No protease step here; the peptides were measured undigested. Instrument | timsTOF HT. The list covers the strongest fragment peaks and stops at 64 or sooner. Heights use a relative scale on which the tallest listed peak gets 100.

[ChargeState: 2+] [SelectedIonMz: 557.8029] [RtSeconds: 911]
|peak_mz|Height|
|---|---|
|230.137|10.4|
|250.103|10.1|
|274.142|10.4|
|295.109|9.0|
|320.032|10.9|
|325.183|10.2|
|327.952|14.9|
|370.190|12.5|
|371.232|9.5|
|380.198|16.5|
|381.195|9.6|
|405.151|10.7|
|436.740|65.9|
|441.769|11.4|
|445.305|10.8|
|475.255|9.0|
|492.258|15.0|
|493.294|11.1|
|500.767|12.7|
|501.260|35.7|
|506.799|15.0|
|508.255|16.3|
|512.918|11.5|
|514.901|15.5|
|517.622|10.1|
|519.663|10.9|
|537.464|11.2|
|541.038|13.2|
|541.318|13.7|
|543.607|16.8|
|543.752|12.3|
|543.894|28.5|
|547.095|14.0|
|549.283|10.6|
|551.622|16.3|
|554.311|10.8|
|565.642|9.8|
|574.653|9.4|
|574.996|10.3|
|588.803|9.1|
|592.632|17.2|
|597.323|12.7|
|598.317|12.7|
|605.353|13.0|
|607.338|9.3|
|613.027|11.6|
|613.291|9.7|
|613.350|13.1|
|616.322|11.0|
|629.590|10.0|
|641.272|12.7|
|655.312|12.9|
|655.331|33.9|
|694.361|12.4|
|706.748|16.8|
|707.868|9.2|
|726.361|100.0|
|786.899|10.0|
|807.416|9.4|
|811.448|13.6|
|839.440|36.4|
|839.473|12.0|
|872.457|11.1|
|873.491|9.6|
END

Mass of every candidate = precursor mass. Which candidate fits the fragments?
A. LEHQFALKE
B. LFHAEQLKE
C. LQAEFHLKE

Select A (LEHQFALKE). Tally of matched b and y ions: 9 for A, 3 for B and 3 for C.

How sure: very strong
Labelled peaks: 371.232 = y3-18, 380.198 = b3, 436.740 = y7(2+), 492.258 = y8-18(2+), 501.260 = y8(2+), 508.255 = b4, 549.283 = precursor-17(2+), 607.338 = y5, 655.312 = b5, 726.361 = b6, 811.448 = a7, 839.440 = b7, 872.457 = y7